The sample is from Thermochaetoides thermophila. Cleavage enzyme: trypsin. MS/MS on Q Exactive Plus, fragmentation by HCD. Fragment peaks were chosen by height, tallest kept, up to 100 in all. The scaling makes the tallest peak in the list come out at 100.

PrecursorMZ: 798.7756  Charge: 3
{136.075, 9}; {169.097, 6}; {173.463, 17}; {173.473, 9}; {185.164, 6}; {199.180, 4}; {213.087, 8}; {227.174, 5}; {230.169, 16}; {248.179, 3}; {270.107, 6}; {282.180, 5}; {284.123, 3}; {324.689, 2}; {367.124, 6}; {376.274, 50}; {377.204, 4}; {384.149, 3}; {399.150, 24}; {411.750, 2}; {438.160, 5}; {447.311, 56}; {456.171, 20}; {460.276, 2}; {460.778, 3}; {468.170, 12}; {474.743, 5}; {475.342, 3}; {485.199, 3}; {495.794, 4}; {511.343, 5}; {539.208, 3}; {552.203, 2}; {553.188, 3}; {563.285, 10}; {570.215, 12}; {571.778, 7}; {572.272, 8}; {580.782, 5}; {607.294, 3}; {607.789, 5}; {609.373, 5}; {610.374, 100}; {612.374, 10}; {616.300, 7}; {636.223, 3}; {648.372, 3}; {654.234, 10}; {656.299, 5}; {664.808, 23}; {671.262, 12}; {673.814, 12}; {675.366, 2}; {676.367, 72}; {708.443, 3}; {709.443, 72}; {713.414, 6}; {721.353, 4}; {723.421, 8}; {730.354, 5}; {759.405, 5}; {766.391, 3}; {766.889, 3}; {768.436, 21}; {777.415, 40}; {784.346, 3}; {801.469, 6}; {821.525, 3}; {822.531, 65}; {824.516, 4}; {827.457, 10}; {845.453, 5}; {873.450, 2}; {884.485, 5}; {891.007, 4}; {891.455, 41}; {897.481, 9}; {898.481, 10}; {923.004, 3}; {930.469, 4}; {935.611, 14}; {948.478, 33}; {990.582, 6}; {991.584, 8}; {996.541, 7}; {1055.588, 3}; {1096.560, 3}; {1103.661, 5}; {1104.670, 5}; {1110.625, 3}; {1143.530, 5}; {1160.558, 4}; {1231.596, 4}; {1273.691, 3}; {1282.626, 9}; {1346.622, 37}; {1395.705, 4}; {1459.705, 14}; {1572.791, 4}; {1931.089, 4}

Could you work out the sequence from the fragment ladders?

A precursor at m/z 798.7756 with charge 3+ means a neutral mass of 2393.305 Da.

y series, read from the C-terminus, starting from water plus a proton (19.018):
y1 376.274: +357.256 = K(+229.16)
y2 447.311: +71.037 = A
y3 610.374: +163.063 = Y
y4 709.443: +99.069 = V
y5 822.531: +113.088 = L/I
y6 935.611: +113.080 = L/I
The gap from the last y ion to the whole peptide (MH+) is 1458.70, which corresponds to unidentified residues

b ladder (N-terminus first), start = proton (1.007):
b1 377.204: +376.197 = M(+15.99) with the terminal +229.16
b2 563.285: +186.081 = W
b3 676.367: +113.082 = L/I
b4 777.415: +101.048 = T
b5 891.455: +114.040 = N
b6 948.478: +57.023 = G
b8 1160.558: +212.080 = possibly D + P
b9 1231.596: +71.038 = A
b10 1346.622: +115.026 = D
b11 1459.705: +113.083 = L/I
b12 1572.791: +113.086 = L/I

So far the sequence reads [+229.1629]-M[+15.9949]WLTNG[212.080 Da]ADLLLVYAK[+229.1629], with masses in place of the unread parts. L is written for L/I.

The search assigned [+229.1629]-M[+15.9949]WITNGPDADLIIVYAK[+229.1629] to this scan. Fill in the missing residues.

PD weighs 212.080, for the gap of 212.080.
The peptide's calculated mass is 2393.307 Da.

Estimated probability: 99%
Identified fragments:
mz,ion
376.274,y1 +K[+229.1629]
447.311,y2 +A
610.374,y3 +Y
709.443,y4 +V
822.531,y5 +I
935.611,y6 +I
377.204,b1 +[+229.1629]-M[+15.9949]
563.285,b2 +W
676.367,b3 +I
777.415,b4 +T
891.455,b5 +N
948.478,b6 +G
1160.558,b8 +PD
1231.596,b9 +A
1346.622,b10 +D
1459.705,b11 +L
1572.791,b12 +I
609.373,y9-NH3²⁺
612.374,b3-CH4SO
713.414,b4-CH4SO
759.405,b4-H2O
827.457,b5-CH4SO
873.450,b5-H2O
884.485,b6-CH4SO
930.469,b6-H2O
1096.560,b8-CH4SO
1143.530,b8-NH3
1282.626,b10-CH4SO
1395.705,b11-CH4SO
648.372,a3
199.180,int LI-CO
213.087,int PD
227.174,int LI
270.107,int GPD
284.123,int PDA
384.149,int NGPD
399.150,int PDAD
136.075,imm. Y
230.169,tag ion